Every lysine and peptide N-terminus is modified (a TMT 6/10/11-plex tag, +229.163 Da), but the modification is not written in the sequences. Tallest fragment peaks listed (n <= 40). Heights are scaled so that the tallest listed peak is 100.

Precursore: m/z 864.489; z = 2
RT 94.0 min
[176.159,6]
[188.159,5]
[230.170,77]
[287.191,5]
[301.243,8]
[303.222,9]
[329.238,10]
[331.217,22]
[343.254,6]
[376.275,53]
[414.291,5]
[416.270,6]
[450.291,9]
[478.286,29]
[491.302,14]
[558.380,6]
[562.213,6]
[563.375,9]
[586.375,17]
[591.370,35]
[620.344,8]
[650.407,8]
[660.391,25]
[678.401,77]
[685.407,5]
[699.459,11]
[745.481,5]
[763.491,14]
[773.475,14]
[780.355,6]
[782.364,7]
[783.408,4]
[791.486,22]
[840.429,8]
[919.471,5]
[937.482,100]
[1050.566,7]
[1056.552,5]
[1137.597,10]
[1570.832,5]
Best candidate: TFLSIPGYEDK
Conf.: almost certain, 99%
Elemental formula: C75[13C]8H128N14[15N]2O23 | Theoretical neutral mass: 1726.9547 Da | Matched intensity: 83% | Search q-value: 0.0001 | Order taken from the database: none
Peaks accounted for: y1 376.275 | y2 491.302 | y3 620.344 | y4 783.408 | y5 840.429 | y6 937.482 | y7 1050.566 | y8 1137.597 | b1 331.217 | b2 478.286 | b3 591.370 | b4 678.401 | b5 791.486 | y6-H2O 919.471 | b4-H2O 660.391 | b5-H2O 773.475 | a1 303.222 | a2 450.291 | a3 563.375 | a4 650.407 | a5 763.491 | internal PGYED 562.213 | whole tag 230.170

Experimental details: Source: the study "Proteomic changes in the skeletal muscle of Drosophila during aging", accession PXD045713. This sample is of Drosophila melanogaster origin. Experimental condition: run type: fraction series; strain: w1118; material: thorax (skeletal muscle), male; mixed conditions: age 1 week and 8 weeks; fraction: 6. Digestion enzyme: trypsin. Note that the data were acquired on Orbitrap Fusion with HCD fragmentation.